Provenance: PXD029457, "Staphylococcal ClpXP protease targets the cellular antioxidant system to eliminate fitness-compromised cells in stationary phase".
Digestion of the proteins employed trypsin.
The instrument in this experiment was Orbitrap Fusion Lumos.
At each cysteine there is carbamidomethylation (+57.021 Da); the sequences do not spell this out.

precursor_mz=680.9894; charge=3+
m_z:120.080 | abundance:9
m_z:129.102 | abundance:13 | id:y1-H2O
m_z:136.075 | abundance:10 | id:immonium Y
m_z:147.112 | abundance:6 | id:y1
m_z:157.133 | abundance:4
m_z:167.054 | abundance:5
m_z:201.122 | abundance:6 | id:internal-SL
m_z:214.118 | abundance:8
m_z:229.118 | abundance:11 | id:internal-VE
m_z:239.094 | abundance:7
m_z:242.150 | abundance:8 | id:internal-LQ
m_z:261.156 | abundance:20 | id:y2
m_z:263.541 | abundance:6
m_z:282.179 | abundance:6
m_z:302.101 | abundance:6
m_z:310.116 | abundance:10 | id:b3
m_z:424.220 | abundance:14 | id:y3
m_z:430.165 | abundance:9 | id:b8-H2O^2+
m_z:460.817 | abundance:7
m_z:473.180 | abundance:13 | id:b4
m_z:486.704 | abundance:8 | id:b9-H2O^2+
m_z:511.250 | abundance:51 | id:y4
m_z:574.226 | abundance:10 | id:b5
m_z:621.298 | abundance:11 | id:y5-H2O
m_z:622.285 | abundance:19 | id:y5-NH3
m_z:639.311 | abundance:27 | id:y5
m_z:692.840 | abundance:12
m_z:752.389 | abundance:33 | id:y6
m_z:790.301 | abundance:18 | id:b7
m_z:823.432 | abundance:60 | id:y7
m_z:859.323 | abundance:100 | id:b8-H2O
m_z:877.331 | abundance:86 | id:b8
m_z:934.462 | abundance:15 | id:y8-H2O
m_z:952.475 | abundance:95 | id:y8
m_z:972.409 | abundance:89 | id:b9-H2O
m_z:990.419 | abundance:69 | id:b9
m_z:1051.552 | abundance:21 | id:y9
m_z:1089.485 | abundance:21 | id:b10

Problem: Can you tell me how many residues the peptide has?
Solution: Residue count: 18.

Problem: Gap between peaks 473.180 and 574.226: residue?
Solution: The two peaks differ by 101.046; this matches threonine (T), residue mass 101.048.

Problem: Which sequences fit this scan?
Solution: {"DGHYTTDSLVEALQSYNK": 0.99}

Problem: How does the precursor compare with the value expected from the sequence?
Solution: From the calculated m/z, 680.9885, an error of +1.3 ppm follows.

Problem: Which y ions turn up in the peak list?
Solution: y1, y2, y3, y4, y5, y6, y7, y8 and y9.

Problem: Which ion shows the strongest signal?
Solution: m/z: 859.323 | Ion: b8-H2O | Description: the first 8 residues (DGHYTTDS), charge 1+ after loss of water